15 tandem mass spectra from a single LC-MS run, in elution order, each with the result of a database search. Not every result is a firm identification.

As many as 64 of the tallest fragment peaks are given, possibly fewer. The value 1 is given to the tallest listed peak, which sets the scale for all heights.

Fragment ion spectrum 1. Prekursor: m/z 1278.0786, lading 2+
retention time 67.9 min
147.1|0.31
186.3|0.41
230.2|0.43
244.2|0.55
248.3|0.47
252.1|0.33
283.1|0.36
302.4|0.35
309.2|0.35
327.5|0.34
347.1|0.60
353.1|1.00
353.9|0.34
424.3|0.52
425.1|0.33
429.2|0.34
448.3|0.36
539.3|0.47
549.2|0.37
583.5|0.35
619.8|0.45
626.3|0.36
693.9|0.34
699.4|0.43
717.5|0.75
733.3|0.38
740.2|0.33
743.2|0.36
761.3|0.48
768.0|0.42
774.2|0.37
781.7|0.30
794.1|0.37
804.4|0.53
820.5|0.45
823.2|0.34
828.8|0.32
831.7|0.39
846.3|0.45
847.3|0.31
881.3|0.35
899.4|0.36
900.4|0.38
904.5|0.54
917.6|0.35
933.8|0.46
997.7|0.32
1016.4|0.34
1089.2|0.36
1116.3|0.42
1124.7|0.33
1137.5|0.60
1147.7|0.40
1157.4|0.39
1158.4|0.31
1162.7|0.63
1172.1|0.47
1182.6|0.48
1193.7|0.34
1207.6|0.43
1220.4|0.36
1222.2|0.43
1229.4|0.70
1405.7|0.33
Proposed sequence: DGKKSNLSSPSSASSS(ph)AS(ph)PATTVTK - very weak, 10%; alternatively DGKKSNLSSPSSASS(ph)SAS(ph)PATTVTK - very weak, 5%; alternatively DGKKSNLSSPSSAS(ph)SSAS(ph)PATTVTK - very weak, 5%; alternatively DGKKSNLSSPSSAS(ph)S(ph)SASPATTVTK - very weak, 5%
Ion assignments, taking the likeliest candidate: 147.1 is y(1), 248.3 is y(2), 283.1 is b(3)-H2O, 347.1 is y(3), 429.2 is b(4), 448.3 is y(4), 549.2 is y(5), 717.5 is y(7), 899.4 is b(9)-H2O, 917.6 is b(9), 1229.4 is p-H3PO4^2+

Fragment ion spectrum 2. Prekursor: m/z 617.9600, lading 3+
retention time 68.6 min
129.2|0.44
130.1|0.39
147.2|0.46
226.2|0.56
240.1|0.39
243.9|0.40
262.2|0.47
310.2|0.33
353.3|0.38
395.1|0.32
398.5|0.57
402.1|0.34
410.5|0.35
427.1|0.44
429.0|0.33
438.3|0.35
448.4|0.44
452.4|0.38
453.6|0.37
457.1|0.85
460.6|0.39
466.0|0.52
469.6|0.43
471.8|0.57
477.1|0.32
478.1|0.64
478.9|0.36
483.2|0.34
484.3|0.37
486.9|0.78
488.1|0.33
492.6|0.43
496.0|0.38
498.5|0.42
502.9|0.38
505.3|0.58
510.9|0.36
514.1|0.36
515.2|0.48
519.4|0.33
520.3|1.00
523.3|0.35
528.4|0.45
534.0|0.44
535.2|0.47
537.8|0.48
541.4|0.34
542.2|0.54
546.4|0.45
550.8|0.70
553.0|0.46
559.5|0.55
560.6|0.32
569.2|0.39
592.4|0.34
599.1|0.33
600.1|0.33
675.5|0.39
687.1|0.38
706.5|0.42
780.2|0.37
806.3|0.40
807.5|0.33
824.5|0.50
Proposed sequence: IGGTHSGLTPQSSISS(ph)DK - very weak, 35%; alternatively IGGTHSGLTPQSSIS(ph)SDK - very weak, 25%; alternatively IGGTHSGLTPQSS(ph)ISSDK - very weak, 15%; alternatively IGGTHSGLTPQS(ph)SISSDK - very weak, 15%
Organism: Saccharomyces cerevisiae
Ion assignments, taking the likeliest candidate: 129.2 is y(1)-H2O, 147.2 is y(1), 262.2 is y(2), 824.5 is b(9)

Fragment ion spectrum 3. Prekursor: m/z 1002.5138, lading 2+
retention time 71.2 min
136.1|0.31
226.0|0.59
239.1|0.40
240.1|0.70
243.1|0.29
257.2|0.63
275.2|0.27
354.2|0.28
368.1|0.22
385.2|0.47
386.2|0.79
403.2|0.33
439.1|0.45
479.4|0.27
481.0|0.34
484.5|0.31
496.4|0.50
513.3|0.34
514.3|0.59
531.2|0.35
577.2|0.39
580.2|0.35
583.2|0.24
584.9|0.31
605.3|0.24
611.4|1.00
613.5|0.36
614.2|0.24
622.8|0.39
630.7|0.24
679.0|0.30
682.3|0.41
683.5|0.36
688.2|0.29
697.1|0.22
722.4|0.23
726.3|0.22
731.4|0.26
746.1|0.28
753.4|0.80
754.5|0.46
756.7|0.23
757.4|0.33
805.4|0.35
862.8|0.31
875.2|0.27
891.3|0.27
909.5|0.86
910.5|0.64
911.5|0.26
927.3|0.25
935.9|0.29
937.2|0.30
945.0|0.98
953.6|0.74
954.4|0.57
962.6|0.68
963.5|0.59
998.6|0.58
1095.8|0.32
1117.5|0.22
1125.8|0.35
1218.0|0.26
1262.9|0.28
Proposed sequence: RNQLVAASS(ph)PQQLQQQK - weak, 60%; alternatively RNQLVAAS(ph)SPQQLQQQK - very weak, 35%
Organism: Saccharomyces cerevisiae
Ion assignments, taking the likeliest candidate: 243.1 is a(2), 275.2 is y(2), 385.2 is y(3)-H2O, 403.2 is y(3), 513.3 is y(4)-H2O, 531.2 is y(4), 583.2 is a(5) or y(9)^2+, 611.4 is b(5), 682.3 is b(6), 688.2 is b(13)-H3PO4^2+ or y(12)-H2O^2+, 753.4 is b(7), 754.5 is b(7) isotope, 909.5 is b(9)-H3PO4, 910.5 is b(9)-H3PO4 isotope, 953.6 is p-H3PO4^2+

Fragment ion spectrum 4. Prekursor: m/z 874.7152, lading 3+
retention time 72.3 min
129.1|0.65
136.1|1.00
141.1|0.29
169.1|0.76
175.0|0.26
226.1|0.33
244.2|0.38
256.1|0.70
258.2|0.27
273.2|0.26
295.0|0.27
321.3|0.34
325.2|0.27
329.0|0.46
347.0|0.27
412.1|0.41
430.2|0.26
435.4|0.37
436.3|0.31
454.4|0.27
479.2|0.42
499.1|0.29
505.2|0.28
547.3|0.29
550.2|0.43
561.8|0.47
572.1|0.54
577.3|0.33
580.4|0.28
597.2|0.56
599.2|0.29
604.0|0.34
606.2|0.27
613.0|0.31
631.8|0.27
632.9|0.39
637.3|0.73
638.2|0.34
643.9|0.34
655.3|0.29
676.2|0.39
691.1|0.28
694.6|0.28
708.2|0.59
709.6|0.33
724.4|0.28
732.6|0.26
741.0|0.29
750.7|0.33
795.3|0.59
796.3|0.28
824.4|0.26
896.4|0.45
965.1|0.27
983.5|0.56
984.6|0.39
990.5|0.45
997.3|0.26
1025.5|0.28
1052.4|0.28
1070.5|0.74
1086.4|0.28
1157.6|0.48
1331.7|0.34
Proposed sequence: NEAQESS(ph)PSLPASSSSSTSASASASSK - weak, 60%; alternatively NEAQESSPS(ph)LPASSSSSTSASASASSK - very weak, 20%; alternatively NEAQES(ph)SPSLPASSSSSTSASASASSK - very weak, 10%
Organism: Saccharomyces cerevisiae
Ion assignments, taking the likeliest candidate: 129.1 is y(1)-H2O, 226.1 is b(2)-H2O, 244.2 is b(2), 321.3 is y(3), 479.2 is y(5), 550.2 is y(6), 572.1 is b(5), 637.3 is y(7), 638.2 is y(7) isotope, 708.2 is y(8), 724.4 is b(14)-H2O^2+, 750.7 is y(17)^2+, 795.3 is y(9), 796.3 is y(9) isotope, 896.4 is y(10), 983.5 is y(11), 984.6 is y(11) isotope, 1025.5 is b(10)-H3PO4, 1052.4 is y(12)-H2O, 1070.5 is y(12), 1157.6 is y(13), 1331.7 is y(15)

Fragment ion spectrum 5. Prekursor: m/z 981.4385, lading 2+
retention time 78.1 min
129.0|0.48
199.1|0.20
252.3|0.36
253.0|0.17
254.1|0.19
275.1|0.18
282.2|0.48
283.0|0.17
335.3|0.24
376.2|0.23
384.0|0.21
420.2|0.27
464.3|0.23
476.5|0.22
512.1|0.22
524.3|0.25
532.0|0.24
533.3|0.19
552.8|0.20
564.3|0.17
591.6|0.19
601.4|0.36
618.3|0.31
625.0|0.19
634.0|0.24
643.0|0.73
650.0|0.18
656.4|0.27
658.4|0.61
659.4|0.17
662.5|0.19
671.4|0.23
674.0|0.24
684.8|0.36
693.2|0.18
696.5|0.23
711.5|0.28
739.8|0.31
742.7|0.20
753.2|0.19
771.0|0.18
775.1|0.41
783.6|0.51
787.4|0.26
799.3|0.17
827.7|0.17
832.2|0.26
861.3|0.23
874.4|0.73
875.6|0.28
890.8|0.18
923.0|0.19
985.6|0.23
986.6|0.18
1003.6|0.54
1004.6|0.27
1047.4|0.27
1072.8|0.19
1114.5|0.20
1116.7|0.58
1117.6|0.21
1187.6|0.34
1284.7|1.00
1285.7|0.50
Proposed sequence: LS(ph)SET(ph)PALESEGPQTKK - very weak, 35%; alternatively LSS(ph)ET(ph)PALESEGPQTKK - very weak, 35%; alternatively LS(ph)S(ph)ETPALESEGPQTKK - very weak, 25%
Organism: Saccharomyces cerevisiae
Ion assignments, taking the likeliest candidate: 129.0 is y(1)-H2O, 253.0 is a(2), 275.1 is y(2), 376.2 is y(3), 601.4 is y(5), 643.0 is y(12)^2+, 658.4 is y(6), 659.4 is y(6) isotope, 775.1 is b(6), 787.4 is y(7), 861.3 is b(8)-H3PO4, 874.4 is y(8), 875.6 is y(8) isotope, 985.6 is y(9)-H2O, 986.6 is y(9)-H2O isotope, 1003.6 is y(9), 1004.6 is y(9) isotope, 1116.7 is y(10), 1117.6 is y(10) isotope, 1187.6 is y(11), 1284.7 is y(12), 1285.7 is y(12) isotope

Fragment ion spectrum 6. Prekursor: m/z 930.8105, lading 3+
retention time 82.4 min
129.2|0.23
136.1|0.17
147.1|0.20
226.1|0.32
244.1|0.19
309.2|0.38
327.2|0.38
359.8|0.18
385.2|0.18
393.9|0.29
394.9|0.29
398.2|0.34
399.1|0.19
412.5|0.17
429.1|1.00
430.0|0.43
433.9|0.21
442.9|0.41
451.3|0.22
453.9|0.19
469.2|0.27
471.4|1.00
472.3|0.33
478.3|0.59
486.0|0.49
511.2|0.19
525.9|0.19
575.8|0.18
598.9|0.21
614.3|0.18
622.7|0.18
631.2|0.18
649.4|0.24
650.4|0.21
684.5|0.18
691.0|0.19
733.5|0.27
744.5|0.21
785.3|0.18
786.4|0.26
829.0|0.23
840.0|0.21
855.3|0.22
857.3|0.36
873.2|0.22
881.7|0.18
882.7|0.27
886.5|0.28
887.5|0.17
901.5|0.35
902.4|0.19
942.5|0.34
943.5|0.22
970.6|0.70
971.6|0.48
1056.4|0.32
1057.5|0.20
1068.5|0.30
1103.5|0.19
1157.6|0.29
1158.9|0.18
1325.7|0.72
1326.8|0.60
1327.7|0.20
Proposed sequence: S(ph)PRQPTHAIPTQAPATGITNAEPQVK - strong, 85%
Chemical formula: C117H193N36O41P; Matched intensity: 52%; Organism: Saccharomyces cerevisiae; Order not shown by the fragments: S1-H7, P10-A13, P14-A15, G17-I18, T19-E22, P23-V25
Ion assignments: 129.2 is y(1)-H2O, 147.1 is y(1), 226.1 is b(4)-H3PO4^2+, 393.9 is b(7)-H3PO4^2+, 429.1 is b(8)-H3PO4^2+, 442.9 is b(7)^2+, 451.3 is b(4)-H3PO4, 471.4 is y(4), 472.3 is y(4) isotope, 478.3 is b(8)^2+, 486.0 is b(9)-H3PO4^2+, 684.5 is b(13)-H3PO4^2+, 733.5 is b(13)^2+, 786.4 is b(7)-H3PO4, 886.5 is y(8), 887.5 is y(8) isotope, 970.6 is b(9)-H3PO4, 971.6 is b(9)-H3PO4 isotope, 1056.4 is y(10), 1057.5 is y(10) isotope, 1068.5 is b(9), 1157.6 is y(11), 1325.7 is y(13), 1326.8 is y(13) isotope

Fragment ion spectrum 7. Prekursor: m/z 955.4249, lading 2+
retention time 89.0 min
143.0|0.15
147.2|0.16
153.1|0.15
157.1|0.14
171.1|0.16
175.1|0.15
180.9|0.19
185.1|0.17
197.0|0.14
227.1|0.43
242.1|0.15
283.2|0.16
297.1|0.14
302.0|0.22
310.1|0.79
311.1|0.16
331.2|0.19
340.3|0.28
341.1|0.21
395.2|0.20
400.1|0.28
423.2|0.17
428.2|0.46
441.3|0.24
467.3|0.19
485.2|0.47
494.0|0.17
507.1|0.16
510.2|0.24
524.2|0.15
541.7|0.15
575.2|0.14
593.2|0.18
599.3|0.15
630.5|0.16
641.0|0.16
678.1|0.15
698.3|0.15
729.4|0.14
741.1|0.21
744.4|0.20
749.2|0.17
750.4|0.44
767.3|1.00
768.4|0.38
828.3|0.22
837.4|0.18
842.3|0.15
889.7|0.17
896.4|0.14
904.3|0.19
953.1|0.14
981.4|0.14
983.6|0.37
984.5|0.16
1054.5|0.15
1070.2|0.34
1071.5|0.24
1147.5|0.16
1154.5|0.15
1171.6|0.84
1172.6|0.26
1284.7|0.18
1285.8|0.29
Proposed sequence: SMT(ph)PEITSSEPANGPPSK - weak, 60%; alternatively S(ph)MTPEITSSEPANGPPSK - very weak, 35%
Organism: Saccharomyces cerevisiae
Ion assignments, taking the likeliest candidate: 147.2 is y(1), 302.0 is b(3)-H3PO4, 331.2 is y(3), 400.1 is b(3), 428.2 is y(4), 467.3 is y(5)-H2O, 485.2 is y(5), 599.3 is y(6), 750.4 is y(8)-NH3, 767.3 is y(8), 768.4 is y(8) isotope, 896.4 is y(9), 983.6 is y(10), 984.5 is y(10) isotope, 1070.2 is y(11), 1154.5 is y(12)-NH3, 1171.6 is y(12), 1172.6 is y(12) isotope, 1284.7 is y(13)

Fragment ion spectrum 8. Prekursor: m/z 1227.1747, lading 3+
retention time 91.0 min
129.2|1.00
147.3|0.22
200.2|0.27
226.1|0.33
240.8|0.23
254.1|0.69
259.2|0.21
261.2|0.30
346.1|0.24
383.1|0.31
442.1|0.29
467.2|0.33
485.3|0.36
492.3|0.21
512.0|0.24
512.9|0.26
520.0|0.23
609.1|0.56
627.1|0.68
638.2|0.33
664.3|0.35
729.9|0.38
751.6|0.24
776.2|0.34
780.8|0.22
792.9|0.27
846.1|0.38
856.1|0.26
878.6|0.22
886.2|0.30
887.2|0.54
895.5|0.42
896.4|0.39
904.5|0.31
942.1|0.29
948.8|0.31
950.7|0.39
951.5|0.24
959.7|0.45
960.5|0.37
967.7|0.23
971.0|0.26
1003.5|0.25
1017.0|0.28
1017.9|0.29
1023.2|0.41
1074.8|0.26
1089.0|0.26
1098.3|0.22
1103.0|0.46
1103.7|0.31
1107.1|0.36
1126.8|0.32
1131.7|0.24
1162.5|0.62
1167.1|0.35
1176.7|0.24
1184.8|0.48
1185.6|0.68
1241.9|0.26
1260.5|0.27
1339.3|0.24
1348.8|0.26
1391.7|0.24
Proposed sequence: S(ph)S(ph)DEEDFNDIYGDDKPTTTEEVKKEEEQNK - moderate, 80%; alternatively S(ph)SDEEDFNDIY(ph)GDDKPTTTEEVKKEEEQNK - very weak, 5%
Organism: Saccharomyces cerevisiae
Ion assignments, taking the likeliest candidate: 129.2 is y(1)-H2O, 147.3 is y(1), 261.2 is y(2), 776.2 is y(6), 895.5 is y(15)^2+, 904.5 is y(7), 942.1 is a(7), 959.7 is y(16)^2+, 1017.0 is y(17)^2+, 1074.8 is y(18)^2+, 1103.0 is y(19)^2+, 1131.7 is y(9), 1184.8 is y(20)^2+, 1260.5 is y(10)

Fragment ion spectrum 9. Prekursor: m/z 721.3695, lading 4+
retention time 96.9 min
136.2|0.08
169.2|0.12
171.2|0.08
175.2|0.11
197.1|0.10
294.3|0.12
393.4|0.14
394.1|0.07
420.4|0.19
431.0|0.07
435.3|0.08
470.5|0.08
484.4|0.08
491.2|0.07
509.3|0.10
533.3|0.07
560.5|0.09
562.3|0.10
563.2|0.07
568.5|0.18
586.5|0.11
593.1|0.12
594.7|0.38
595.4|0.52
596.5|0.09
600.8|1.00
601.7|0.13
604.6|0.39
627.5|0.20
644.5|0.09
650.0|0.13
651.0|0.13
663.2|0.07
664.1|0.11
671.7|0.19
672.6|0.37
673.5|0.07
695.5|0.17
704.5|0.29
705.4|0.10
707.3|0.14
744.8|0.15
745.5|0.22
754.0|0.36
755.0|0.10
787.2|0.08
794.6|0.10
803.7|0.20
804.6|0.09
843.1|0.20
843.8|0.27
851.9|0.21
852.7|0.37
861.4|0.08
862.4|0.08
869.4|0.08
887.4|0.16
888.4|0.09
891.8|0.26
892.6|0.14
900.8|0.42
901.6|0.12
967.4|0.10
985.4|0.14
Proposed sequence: TPARTPT(ph)PT(ph)PPVVAEPAISPRPVSQR - very weak, 25%; alternatively T(ph)PART(ph)PTPTPPVVAEPAISPRPVSQR - very weak, 20%; alternatively T(ph)PARTPTPT(ph)PPVVAEPAISPRPVSQR - very weak, 15%; alternatively T(ph)PARTPT(ph)PTPPVVAEPAISPRPVSQR - very weak, 10%
Ion assignments, taking the likeliest candidate: 171.2 is a(2), 175.2 is y(1), 420.4 is y(7)^2+, 509.3 is b(5)-H2O, 586.5 is y(5), 600.8 is y(17)^3+, 604.6 is y(11)^2+, 704.5 is y(13)^2+, 707.3 is b(7)-H3PO4, 754.0 is y(14)^2+ or y(20)^3+, 803.7 is y(15)^2+, 851.9 is y(16)^2+, 900.8 is y(17)^2+, 985.4 is b(9)-H3PO4

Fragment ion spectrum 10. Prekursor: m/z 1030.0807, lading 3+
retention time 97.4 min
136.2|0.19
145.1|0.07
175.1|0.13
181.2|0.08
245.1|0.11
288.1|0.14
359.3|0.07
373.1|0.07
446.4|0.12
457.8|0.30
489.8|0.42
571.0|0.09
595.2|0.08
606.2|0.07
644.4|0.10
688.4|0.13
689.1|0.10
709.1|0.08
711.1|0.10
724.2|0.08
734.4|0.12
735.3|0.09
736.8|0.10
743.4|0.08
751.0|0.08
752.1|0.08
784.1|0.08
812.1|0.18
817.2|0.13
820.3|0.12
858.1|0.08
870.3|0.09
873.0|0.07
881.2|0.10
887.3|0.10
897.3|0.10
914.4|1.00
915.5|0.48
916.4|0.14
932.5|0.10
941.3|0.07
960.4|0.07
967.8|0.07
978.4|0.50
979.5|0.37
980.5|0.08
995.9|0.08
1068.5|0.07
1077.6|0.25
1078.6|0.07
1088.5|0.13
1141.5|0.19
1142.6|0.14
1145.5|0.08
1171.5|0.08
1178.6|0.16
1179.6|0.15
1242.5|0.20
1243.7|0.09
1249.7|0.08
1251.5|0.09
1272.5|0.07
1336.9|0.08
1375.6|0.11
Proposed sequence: MS(ph)DEEHTFETADAGSSATYPM(ox)QC(cam)SALR - moderate, 70%; alternatively MSDEEHT(ph)FETADAGSSATYPM(ox)QC(cam)SALR - very weak, 25%
Organism: Saccharomyces cerevisiae
Ion assignments, taking the likeliest candidate: 136.2 is imm Y, 175.1 is y(1), 288.1 is y(2), 359.3 is y(3), 446.4 is y(4), 489.8 is y(8)^2+, 595.2 is b(10)-H3PO4^2+, 606.2 is y(5), 644.4 is b(10)^2+, 688.4 is b(12)-H3PO4^2+, 711.1 is b(6)-H3PO4, 734.4 is y(6), 752.1 is b(14)-H3PO4^2+, 960.4 is y(8)-H2O, 978.4 is y(8), 979.5 is y(8) isotope, 1088.5 is b(9)-H3PO4, 1141.5 is y(9), 1142.6 is y(9) isotope, 1242.5 is y(10), 1243.7 is y(10) isotope, 1375.6 is b(12)-H3PO4

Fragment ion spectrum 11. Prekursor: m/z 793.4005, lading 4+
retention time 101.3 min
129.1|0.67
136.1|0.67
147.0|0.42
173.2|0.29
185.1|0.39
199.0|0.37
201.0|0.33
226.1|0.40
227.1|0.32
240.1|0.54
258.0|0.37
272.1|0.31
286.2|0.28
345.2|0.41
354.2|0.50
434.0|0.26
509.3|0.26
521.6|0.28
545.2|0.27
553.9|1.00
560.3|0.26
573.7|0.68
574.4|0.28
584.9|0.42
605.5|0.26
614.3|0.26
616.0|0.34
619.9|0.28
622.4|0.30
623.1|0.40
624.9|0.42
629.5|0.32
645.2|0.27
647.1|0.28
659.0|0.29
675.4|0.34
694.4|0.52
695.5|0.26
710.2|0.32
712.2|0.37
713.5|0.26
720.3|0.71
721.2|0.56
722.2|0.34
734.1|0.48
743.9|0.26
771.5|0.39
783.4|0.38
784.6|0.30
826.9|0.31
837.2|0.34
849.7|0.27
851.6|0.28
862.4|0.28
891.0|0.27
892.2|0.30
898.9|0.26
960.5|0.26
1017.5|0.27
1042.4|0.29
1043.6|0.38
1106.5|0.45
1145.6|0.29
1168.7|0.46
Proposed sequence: RSSFAY(ph)PQQVAITTTPSSPNSSHVLLSSK - weak, 50%; alternatively RSS(ph)FAYPQQVAITTTPSSPNSSHVLLSSK - very weak, 20%; alternatively RS(ph)SFAYPQQVAITTTPSSPNSSHVLLSSK - very weak, 20%
Organism: Saccharomyces cerevisiae
Ion assignments, taking the likeliest candidate: 129.1 is a(1) or y(1)-H2O, 147.0 is y(1), 434.0 is y(4), 509.3 is b(8)^2+, 720.3 is y(14)^2+, 783.4 is y(7), 1017.5 is b(8), 1145.6 is b(9), 1168.7 is y(11)

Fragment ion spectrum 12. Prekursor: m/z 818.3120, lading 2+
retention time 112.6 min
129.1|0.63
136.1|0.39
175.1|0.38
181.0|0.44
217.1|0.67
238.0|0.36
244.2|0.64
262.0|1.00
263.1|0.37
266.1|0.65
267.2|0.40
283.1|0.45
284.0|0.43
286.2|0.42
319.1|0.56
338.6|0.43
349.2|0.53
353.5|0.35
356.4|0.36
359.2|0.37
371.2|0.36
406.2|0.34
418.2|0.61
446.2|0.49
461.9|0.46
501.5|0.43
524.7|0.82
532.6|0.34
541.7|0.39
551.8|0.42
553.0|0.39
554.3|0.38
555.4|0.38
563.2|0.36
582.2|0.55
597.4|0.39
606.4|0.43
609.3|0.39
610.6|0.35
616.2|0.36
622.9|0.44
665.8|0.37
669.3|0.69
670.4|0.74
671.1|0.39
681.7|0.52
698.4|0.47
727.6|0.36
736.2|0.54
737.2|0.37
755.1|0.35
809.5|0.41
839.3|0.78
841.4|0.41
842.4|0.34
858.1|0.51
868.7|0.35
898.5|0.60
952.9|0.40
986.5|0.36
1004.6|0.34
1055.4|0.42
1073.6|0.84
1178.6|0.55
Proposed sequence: M(ox)NSS(ph)FLSS(ph)SSIGDK - very weak, 15%; alternatively M(ox)NSSFLSS(ph)SS(ph)IGDK - very weak, 10%; alternatively M(ox)NSSFLSSS(ph)S(ph)IGDK - very weak, 10%; alternatively M(ox)NSSFLS(ph)SSS(ph)IGDK - very weak, 10%
Ion assignments, taking the likeliest candidate: 262.0 is y(2) or b(2), 319.1 is y(3), 349.2 is b(3), 606.4 is y(6), 809.5 is p-H2O^2+

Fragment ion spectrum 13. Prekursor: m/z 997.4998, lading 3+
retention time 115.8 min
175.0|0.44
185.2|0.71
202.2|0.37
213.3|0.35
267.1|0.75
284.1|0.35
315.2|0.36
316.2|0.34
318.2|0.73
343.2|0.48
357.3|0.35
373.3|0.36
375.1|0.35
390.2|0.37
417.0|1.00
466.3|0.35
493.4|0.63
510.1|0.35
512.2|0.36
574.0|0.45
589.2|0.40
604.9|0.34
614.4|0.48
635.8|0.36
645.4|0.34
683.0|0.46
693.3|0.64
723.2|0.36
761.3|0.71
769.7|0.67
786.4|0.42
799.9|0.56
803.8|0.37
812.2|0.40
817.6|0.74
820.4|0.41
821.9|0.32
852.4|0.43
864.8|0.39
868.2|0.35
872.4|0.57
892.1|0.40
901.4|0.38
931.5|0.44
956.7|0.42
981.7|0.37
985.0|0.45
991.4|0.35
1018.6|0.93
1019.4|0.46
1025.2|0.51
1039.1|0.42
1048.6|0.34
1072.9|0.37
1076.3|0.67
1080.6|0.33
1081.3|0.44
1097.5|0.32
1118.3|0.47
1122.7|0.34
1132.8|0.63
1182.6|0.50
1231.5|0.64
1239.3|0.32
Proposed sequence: SDDVIVNNSSNNLPVTNPS(ph)GLRESIIR - very weak, 30%; alternatively SDDVIVNNSSNNLPVTNPSGLRES(ph)IIR - very weak, 20%; alternatively SDDVIVNNSS(ph)NNLPVTNPSGLRESIIR - very weak, 15%; alternatively SDDVIVNNS(ph)SNNLPVTNPSGLRESIIR - very weak, 10%
Ion assignments, taking the likeliest candidate: 175.0 is y(1) or a(2), 318.2 is b(3), 761.3 is y(13)^2+

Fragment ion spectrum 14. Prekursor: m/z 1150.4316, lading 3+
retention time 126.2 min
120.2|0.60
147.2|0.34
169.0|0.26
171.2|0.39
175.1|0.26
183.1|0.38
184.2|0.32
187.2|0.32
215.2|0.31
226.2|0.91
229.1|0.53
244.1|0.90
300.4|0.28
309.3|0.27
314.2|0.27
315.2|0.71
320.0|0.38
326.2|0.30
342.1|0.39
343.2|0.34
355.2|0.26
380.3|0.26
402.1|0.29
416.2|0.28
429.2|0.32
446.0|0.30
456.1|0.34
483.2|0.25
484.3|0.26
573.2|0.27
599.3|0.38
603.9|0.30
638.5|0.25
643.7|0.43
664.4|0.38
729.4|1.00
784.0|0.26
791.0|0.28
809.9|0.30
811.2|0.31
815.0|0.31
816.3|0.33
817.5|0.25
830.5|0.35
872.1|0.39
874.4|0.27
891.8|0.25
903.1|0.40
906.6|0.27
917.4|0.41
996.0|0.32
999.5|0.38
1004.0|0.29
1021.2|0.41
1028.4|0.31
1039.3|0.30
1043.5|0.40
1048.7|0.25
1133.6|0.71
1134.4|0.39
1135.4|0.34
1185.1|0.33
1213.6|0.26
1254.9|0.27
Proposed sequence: NNNINS(ph)NS(ph)DDDDDEFGDFQSETSPDTTAPK - weak, 50%; alternatively NNNINS(ph)NSDDDDDEFGDFQS(ph)ETSPDTTAPK - very weak, 15%; alternatively NNNINSNS(ph)DDDDDEFGDFQS(ph)ETSPDTTAPK - very weak, 15%
Ion assignments, taking the likeliest candidate: 120.2 is imm F, 147.2 is y(1), 226.2 is y(2)-H2O, 229.1 is b(2), 244.1 is y(2), 315.2 is y(3), 326.2 is b(3)-NH3, 416.2 is y(4), 456.1 is b(4), 729.4 is y(7), 791.0 is y(15)^2+, 816.3 is y(8), 917.4 is y(9), 1021.2 is b(17)^2+, 1133.6 is y(11)

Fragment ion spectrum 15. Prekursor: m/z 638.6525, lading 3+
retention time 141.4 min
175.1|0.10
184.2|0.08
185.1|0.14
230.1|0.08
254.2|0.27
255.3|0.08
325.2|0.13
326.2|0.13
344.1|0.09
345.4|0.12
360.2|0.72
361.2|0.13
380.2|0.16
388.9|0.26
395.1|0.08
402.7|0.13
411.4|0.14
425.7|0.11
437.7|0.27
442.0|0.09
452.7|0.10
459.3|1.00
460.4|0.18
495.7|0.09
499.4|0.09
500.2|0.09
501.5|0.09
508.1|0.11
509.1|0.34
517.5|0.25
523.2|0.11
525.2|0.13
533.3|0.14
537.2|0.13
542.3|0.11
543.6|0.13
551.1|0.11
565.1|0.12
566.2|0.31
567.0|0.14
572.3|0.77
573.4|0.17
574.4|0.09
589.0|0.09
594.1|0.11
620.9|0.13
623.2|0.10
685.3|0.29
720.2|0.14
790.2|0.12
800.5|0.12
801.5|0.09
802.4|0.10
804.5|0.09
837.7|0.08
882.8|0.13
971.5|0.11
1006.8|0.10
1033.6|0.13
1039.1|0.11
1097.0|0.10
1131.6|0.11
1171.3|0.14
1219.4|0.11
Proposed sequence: RPSS(ph)VLS(ph)LNDLLVGQR - weak, 50%; alternatively RPS(ph)SVLS(ph)LNDLLVGQR - weak, 45%
Organism: Saccharomyces cerevisiae
Ion assignments, taking the likeliest candidate: 175.1 is y(1), 230.1 is y(4)^2+, 254.2 is b(2), 360.2 is y(3), 361.2 is y(3) isotope, 395.1 is b(7)-H3PO4^2+, 459.3 is y(4), 460.4 is y(4) isotope, 509.1 is b(9)-H3PO4^2+, 566.2 is b(10)-H3PO4^2+, 572.3 is y(5), 573.4 is y(5) isotope, 589.0 is y(10)-H2O^2+, 685.3 is y(6), 800.5 is y(7), 1131.6 is b(10)-H3PO4

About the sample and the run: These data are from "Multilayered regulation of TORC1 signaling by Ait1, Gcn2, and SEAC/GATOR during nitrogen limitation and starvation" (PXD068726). The sample was taken from Saccharomyces cerevisiae. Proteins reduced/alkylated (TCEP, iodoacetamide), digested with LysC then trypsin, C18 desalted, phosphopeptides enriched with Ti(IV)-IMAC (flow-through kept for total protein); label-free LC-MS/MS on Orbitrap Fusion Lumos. Protease for the digest: trypsin. Mass spectrometer used: Orbitrap Fusion Lumos. Fragment m/z values are accurate only to about 0.5.